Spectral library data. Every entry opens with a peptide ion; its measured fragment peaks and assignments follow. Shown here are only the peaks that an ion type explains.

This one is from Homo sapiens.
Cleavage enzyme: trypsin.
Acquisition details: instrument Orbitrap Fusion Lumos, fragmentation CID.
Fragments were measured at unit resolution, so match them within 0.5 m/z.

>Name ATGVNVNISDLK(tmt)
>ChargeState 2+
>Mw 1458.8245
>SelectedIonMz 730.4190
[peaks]
329.2 , 6 <b4>
376.3 , 44 <y1>
426.2 , 8 <b5-NH3>
443.3 , 6 <b5>
489.4 , 33 <y2>
524.3 , 12 <b6-H2O>
525.3 , 16 <b6-NH3>
542.2 , 20 <b6>
604.4 , 22 <y3>
639.3 , 10 <b7-NH3>
656.3 , 8 <b7>
673.4 , 7 <y4-H2O>
691.4 , 94 <y4>
692.4 , 19 <y4 isotope>
721.6 , 29 <parent-H2O++>
751.4 , 10 <b8-H2O>
752.4 , 17 <b8-NH3>
769.4 , 26 <b8>
804.5 , 31 <y5>
901.4 , 6 <y6-NH3>
918.6 , 100 <y6>
919.6 , 19 <y6 isotope>
971.5 , 8 <b10>
1017.6 , 20 <y7>
1018.6 , 6 <y7 isotope>
1066.5 , 6 <b11-H2O>
1084.6 , 17 <b11>
1131.6 , 34 <y8>
1132.6 , 8 <y8 isotope>
Match confidence: 99%

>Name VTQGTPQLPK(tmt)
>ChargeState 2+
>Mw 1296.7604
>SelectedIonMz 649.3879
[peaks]
376.2 , 7 <y1>
406.2 , 10 <y5++>
469.3 , 23 <b5-H2O>
473.3 , 56 <y2>
474.3 , 4 <y2 isotope>
487.2 , 17 <b5>
540.3 , 6 <y8-H2O++>
549.4 , 15 <y8++>
586.3 , 9 <y3>
640.4 , 45 <parent-H2O++>
807.4 , 14 <b8-H2O>
811.5 , 100 <y5>
812.5 , 20 <y5 isotope>
825.4 , 20 <b8>
969.7 , 9 <y7>
Match confidence: 99%

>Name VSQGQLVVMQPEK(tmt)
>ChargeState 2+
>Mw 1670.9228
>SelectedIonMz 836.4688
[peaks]
376.3 , 8 <y1>
596.4 , 7 <b6-NH3>
602.4 , 100 <y3>
613.3 , 7 <b6>
694.4 , 7 <b7-H2O>
695.3 , 11 <b7-NH3>
696.5 , 6 <b7-NH3 isotope>
712.4 , 17 <b7>
713.4 , 23 <y4-NH3>
714.5 , 6 <y4-NH3 isotope>
730.4 , 32 <y4>
793.5 , 5 <b8-H2O>
794.4 , 7 <b8-NH3>
811.5 , 21 <b8>
861.5 , 38 <y5>
925.5 , 5 <b9-NH3>
942.5 , 14 <b9>
943.5 , 22 <y6-NH3>
960.5 , 42 <y6>
1053.5 , 9 <b10-NH3>
1059.6 , 11 <y7>
1070.6 , 28 <b10>
1172.7 , 6 <y8>
Match confidence: 99%